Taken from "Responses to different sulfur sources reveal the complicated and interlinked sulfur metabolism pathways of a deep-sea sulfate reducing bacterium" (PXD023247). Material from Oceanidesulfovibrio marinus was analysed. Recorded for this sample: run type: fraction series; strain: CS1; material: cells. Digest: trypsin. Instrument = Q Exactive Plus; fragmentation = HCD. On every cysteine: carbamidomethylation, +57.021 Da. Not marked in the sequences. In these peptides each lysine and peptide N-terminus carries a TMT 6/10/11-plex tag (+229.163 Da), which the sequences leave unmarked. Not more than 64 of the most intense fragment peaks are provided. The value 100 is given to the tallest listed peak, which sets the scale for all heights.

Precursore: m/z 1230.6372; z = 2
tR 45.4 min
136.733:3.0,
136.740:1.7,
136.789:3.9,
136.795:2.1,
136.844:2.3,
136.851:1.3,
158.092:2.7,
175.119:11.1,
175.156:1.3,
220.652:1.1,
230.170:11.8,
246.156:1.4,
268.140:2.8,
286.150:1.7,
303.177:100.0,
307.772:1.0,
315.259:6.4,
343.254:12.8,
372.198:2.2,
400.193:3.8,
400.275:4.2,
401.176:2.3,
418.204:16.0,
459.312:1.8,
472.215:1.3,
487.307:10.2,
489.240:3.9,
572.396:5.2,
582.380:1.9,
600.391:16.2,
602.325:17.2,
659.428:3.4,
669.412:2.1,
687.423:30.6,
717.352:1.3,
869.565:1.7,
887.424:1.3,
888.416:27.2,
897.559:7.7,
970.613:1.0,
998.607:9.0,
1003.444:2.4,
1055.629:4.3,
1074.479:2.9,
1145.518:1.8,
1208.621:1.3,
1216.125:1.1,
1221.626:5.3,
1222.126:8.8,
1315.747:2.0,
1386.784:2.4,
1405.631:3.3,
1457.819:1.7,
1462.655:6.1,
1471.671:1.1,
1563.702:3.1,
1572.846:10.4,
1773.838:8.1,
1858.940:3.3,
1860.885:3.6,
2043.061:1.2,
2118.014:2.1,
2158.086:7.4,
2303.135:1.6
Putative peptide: IGSLSPLTGPYAADGNDIAN(deam)GAR, 0.99
Monoisotopic mass: 2459.2495 Da
Precursor error: +4.2 ppm
Bond coverage: 19 of 22
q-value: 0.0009
Source protein: Branched-chain amino acid ABC transporter substrate-binding protein (DQK91_04950, A0A6P1ZNW6)
Location: 30-52
Species: Oceanidesulfovibrio marinus
Neutral mass: 2459.260 Da
Peak labels:
136.733:3.0 unknown,
136.740:1.7 unknown,
136.789:3.9 unknown,
136.795:2.1 unknown,
136.844:2.3 unknown,
136.851:1.3 unknown,
158.092:2.7 y1-NH3,
175.119:11.1 y1,
175.156:1.3 unknown,
220.652:1.1 unknown,
230.170:11.8 intact tag,
246.156:1.4 y2,
268.140:2.8 unknown,
286.150:1.7 y3-NH3,
303.177:100.0 y3,
307.772:1.0 unknown,
315.259:6.4 a1,
343.254:12.8 b1,
372.198:2.2 unknown,
400.193:3.8 y4-H2O,
400.275:4.2 b2,
401.176:2.3 y4-NH3,
418.204:16.0 y4,
459.312:1.8 a3,
472.215:1.3 y5-NH3,
487.307:10.2 b3,
489.240:3.9 y5,
572.396:5.2 a4,
582.380:1.9 b4-H2O,
600.391:16.2 b4,
602.325:17.2 y6,
659.428:3.4 a5,
669.412:2.1 b5-H2O,
687.423:30.6 b5,
717.352:1.3 y7,
869.565:1.7 a7,
887.424:1.3 y18²⁺,
888.416:27.2 y9,
897.559:7.7 b7,
970.613:1.0 a8,
998.607:9.0 b8,
1003.444:2.4 y10,
1055.629:4.3 b9,
1074.479:2.9 y11,
1145.518:1.8 y12,
1208.621:1.3 unknown,
1216.125:1.1 unknown,
1221.626:5.3 prec-H2O²⁺,
1222.126:8.8 prec-NH3²⁺,
1315.747:2.0 b11,
1386.784:2.4 b12,
1405.631:3.3 y14,
1457.819:1.7 b13,
1462.655:6.1 y15,
1471.671:1.1 unknown,
1563.702:3.1 y16,
1572.846:10.4 b14,
1773.838:8.1 y18,
1858.940:3.3 b17,
1860.885:3.6 y19,
2043.061:1.2 b19,
2118.014:2.1 y22,
2158.086:7.4 b20,
2303.135:1.6 unknown